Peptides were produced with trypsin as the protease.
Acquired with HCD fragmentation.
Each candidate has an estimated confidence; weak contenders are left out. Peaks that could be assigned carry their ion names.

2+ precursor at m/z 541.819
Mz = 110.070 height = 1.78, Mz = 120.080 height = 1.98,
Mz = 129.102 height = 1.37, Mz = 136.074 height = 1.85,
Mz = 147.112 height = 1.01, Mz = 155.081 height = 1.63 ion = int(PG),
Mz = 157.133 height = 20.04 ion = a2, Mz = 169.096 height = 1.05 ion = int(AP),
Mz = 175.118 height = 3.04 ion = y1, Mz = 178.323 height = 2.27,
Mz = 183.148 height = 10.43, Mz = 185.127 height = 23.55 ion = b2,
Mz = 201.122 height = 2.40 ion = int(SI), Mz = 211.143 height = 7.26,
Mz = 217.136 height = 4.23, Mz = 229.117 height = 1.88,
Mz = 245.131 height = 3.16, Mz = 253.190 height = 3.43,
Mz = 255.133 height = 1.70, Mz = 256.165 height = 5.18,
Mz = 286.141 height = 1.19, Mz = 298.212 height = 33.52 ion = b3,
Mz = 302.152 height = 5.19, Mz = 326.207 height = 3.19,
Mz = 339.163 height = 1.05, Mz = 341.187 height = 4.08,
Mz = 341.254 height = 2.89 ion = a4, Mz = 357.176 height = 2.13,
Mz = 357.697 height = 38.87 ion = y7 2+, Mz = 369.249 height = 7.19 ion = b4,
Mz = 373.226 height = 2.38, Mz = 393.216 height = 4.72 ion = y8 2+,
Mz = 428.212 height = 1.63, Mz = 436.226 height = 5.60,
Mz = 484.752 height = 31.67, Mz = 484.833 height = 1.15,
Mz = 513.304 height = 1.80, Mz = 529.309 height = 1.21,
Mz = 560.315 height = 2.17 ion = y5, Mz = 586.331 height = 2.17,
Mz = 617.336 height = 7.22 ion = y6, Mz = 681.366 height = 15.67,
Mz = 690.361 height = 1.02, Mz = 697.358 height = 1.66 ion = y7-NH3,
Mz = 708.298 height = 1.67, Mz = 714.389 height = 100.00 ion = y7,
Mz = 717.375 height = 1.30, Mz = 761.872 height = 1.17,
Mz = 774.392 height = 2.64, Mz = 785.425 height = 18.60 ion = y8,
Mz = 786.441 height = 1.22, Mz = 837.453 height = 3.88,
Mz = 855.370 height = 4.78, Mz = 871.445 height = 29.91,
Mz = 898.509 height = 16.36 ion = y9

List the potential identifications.
AILAPGGSIQR (firm)

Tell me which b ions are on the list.
b2, b3 and b4.

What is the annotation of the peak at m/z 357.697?
You are looking at y7 2+ at m/z 357.697, which corresponds to the last 7 residues (PGGSIQR), charge 2+.

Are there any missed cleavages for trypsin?
It has none.

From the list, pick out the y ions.
y1, y5, y6, y7, y8 and y9.